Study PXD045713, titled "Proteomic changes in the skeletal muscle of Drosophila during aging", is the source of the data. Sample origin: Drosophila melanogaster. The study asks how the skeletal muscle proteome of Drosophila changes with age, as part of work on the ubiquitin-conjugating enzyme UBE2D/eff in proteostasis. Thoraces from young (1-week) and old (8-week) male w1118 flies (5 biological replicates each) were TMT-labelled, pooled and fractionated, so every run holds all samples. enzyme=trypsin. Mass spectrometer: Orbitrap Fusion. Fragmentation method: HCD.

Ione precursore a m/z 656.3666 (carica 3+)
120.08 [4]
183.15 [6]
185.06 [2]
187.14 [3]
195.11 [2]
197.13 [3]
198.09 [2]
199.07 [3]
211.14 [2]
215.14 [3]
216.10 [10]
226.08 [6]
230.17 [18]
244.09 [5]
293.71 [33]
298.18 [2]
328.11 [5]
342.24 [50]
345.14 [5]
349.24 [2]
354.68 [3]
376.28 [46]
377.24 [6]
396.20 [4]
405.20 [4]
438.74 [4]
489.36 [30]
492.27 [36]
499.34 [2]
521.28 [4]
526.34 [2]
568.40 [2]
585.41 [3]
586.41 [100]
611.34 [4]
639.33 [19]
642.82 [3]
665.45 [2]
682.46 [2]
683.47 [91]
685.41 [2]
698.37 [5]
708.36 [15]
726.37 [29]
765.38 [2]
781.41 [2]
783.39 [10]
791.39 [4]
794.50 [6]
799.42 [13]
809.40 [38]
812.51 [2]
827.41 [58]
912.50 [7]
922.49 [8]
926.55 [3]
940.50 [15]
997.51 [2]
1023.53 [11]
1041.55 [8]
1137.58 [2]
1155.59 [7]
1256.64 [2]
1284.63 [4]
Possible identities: {"[TMT6plex]-FDFSTITNEPPLK[TMT6plex]": "almost certain, 99%"}
Mods: a TMT 6/10/11-plex tag on the N-terminus and a TMT 6/10/11-plex tag on K13; Monoisotopic mass: 1966.0817 Da; Intensity explained: 92%; Bond coverage: 12 of 12; From protein: Inositol-3-phosphate synthase (Inos, O97477); Location: 514-526
Fragment matches: 376.28 is y1, 489.36 is y2, 586.41 is y3, 293.71 is y3(2+), 683.47 is y4, 342.24 is y4(2+), 812.51 is y5, 926.55 is y6, 377.24 is b1, 492.27 is b2, 639.33 is b3, 726.37 is b4, 827.41 is b5, 940.50 is b6, 1041.55 is b7, 1155.59 is b8, 1284.63 is b9, 568.40 is y3-18, 665.45 is y4-18, 794.50 is y5-18, 708.36 is b4-18, 809.40 is b5-18, 922.49 is b6-18, 1023.53 is b7-18, 1137.58 is b8-18, 349.24 is a1, 611.34 is a3, 698.37 is a4, 799.42 is a5, 912.50 is a6, 1256.64 is a9, 183.15 is PL-28 internal, 187.14 is TI-28 internal, 195.11 is PP internal, 197.13 is TI-18 internal, 198.09 is TN-18 internal, 211.14 is PL internal, 215.14 is TI internal, 216.10 is TN internal, 226.08 is NE-18 internal, 244.09 is NE internal, 345.14 is TNE internal, 120.08 is imm. F, 230.17 is cleaved tag